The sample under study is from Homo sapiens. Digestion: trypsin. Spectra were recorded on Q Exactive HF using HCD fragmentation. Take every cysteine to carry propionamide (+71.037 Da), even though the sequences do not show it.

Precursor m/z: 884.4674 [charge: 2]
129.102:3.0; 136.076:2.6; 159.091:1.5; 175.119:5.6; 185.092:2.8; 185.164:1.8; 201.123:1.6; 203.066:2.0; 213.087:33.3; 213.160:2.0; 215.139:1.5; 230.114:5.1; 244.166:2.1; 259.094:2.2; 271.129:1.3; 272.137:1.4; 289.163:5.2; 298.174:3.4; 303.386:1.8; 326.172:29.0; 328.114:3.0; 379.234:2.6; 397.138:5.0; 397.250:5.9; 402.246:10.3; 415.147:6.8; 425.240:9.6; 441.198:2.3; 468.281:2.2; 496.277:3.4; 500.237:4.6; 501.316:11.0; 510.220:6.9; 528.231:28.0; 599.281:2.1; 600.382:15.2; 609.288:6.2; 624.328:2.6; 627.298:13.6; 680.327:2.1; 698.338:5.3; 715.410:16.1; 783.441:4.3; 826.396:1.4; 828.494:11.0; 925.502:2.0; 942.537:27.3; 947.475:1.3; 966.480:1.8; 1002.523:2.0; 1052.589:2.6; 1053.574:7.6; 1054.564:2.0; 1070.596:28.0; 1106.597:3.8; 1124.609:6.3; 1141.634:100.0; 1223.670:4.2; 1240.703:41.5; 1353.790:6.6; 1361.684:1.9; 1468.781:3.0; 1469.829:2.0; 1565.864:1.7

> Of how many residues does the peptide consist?
Length: 16 residues.

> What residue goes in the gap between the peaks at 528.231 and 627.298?
A gap of 99.067 fits valine (V), residue mass 99.068.

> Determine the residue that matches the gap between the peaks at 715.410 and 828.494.
Between the peaks lies a gap of 113.084, matching leucine or isoleucine (L/I), for which the residue mass is 113.084.

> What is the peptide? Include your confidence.
SDPDLVAQNIDVVLNR - 99%

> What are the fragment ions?
- 175.119: y1
- 289.163: y2
- 402.246: y3
- 501.316: y4
- 600.382: y5
- 715.410: y6
- 828.494: y7
- 942.537: y8
- 1070.596: y9
- 1141.634: y10
- 1240.703: y11
- 1353.790: y12
- 1565.864: y14
- 783.441: y14^2
- 203.066: b2
- 415.147: b4
- 528.231: b5
- 627.298: b6
- 698.338: b7
- 826.396: b8
- 272.137: y2-17
- 925.502: y8-17
- 1052.589: y9-18
- 1053.574: y9-17
- 1124.609: y10-17
- 1223.670: y11-17
- 397.138: b4-18
- 510.220: b5-18
- 609.288: b6-18
- 680.327: b7-18
- 500.237: a5
- 185.092: int(DP-28)
- 185.164: int(LV-28)
- 213.087: int(DP)
- 213.160: int(LV)
- 326.172: int(PDL)
- 328.114: int(DPD)
- 425.240: int(PDLV)
- 441.198: int(DPDL)
- 496.277: int(PDLVA)

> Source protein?
Nuclear RNA export factor 1 (NXF1, Q9UBU9), residues 234 to 249.

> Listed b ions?
b2, b4, b5, b6, b7 and b8.

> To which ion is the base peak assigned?
m/z 1141.634 is labelled y10, which refers to the last 10 residues (AQNIDVVLNR), charge 1+.